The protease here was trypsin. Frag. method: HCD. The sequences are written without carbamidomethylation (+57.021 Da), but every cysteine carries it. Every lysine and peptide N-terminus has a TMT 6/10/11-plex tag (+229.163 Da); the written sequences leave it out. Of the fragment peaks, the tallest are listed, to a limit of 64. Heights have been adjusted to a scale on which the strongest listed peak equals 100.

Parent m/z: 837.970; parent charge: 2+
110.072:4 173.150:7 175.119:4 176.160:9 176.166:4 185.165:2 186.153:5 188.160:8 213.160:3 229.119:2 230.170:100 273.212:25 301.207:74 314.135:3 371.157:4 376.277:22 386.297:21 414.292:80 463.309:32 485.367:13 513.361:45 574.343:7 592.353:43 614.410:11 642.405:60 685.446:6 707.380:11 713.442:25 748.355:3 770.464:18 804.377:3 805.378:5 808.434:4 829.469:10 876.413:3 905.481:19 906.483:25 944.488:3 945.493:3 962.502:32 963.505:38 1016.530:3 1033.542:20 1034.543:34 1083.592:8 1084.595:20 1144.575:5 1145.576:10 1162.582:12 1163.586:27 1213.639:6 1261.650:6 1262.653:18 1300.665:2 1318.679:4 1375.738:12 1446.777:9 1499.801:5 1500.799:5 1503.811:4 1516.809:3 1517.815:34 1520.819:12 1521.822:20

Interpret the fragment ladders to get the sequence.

Precursor record: m/z 837.970 | charge 2+ | neutral mass 1673.925 Da.

y ladder, starting at 19.018 for water plus a proton, read from the C-terminus:
y1 376.277: +357.259 = K(+229.16)
y2 463.309: +87.032 = S
y3 592.353: +129.044 = E
y4 707.380: +115.027 = D
y5 808.434: +101.054 = T
y6 905.481: +97.047 = P
y7 962.502: +57.021 = G
y8 1033.542: +71.040 = A
y9 1162.582: +129.040 = E
y10 1261.650: +99.068 = V
MH+ - last y ion: 413.28 = a gap consistent with A + L/I, after taking off the terminal +229.16

b-ion ladder, read starting at the N-terminus, from a single proton (1.007):
b1 301.207: +300.200 = A with the terminal +229.16
b2 414.292: +113.085 = L/I
b3 513.361: +99.069 = V
b4 642.405: +129.044 = E
b5 713.442: +71.037 = A
b6 770.464: +57.022 = G
b(n) 1083.592: +313.128 = a gap (residues unknown)
Delta (MH+ - H2O - last b): 573.33 = a gap (residues unknown)

Spectrum assigned to ALVEAGPTDESK (calc. 1673.924 Da). The masses do not tell L from I, so that choice is not read from the ladders.

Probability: 99%
Identified fragments:
y1 +K	376.277
y2 +S	463.309
y3 +E	592.353
y4 +D	707.380
y5 +T	808.434
y6 +P	905.481
y7 +G	962.502
y8 +A	1033.542
y9 +E	1162.582
y10 +V	1261.650
b1 +A	301.207
b2 +L	414.292
b3 +V	513.361
b4 +E	642.405
b5 +A	713.442
b6 +G	770.464
b9 +PTD	1083.592
y3-H2O	574.343
y7-H2O	944.488
y9-H2O	1144.575
a1	273.212
a2	386.297
a3	485.367
a4	614.410
a5	685.446
internal-LV-CO	185.165
internal-LV	213.160
internal-VE	229.119
internal-PTD	314.135
internal-GPTD	371.157
tag ion	230.170
y7-H2O M+1	945.493
y7 M+1	963.505